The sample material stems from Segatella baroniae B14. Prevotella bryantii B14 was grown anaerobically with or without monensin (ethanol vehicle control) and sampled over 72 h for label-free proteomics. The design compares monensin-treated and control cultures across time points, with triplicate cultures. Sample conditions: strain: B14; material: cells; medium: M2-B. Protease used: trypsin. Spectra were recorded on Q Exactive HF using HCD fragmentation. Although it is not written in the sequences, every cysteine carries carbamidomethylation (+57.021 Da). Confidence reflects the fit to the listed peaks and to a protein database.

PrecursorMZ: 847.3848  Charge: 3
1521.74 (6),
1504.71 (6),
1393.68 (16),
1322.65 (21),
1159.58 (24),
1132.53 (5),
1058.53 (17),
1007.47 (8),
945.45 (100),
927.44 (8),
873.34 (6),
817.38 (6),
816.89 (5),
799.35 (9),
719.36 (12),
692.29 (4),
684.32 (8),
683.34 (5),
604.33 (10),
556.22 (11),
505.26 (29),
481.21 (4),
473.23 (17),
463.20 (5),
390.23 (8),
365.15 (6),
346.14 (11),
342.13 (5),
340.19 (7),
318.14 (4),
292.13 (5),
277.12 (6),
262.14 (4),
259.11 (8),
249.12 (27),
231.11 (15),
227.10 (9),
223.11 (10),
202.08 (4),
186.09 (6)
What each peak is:
- 202.08: internal-SN
- 227.10: internal-PE
- 249.12: a(2)
- 259.11: b(2)-H2O
- 262.14: y(2)
- 277.12: b(2)
- 292.13: internal-YQ
- 340.19: internal-LPE
- 342.13: internal-PED
- 346.14: b(3)-H2O
- 365.15: internal-YSN
- 390.23: y(3)
- 473.23: y(8)(2+)
- 505.26: y(4)
- 556.22: internal-PEDVD
- 604.33: y(5)
- 684.32: internal-PEDVDK
- 719.36: y(6)
- 816.89: y(14)-NH3(2+)
- 873.34: b(7)-H2O
- 927.44: y(8)-H2O
- 945.45: y(8)
- 1007.47: y(17)(2+)
- 1058.53: y(9)
- 1132.53: y(19)(2+)
- 1159.58: y(10)
- 1322.65: y(11)
- 1393.68: y(12)
- 1504.71: y(13)-NH3
- 1521.74: y(13)
Hits:
- EFSYSNYQQAYTLPEDVDKDK	0.99
Mods: none
Monoisotopic mass: 2539.1391 Da
Error: -2.6 ppm
Share of listed intensity explained: 86%
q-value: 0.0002
Measured neutral mass: 2539.133 Da
Order not fixed by the main ion series: E1-F2, S3-Y4, S5-Q8, P14-E15, D20-K21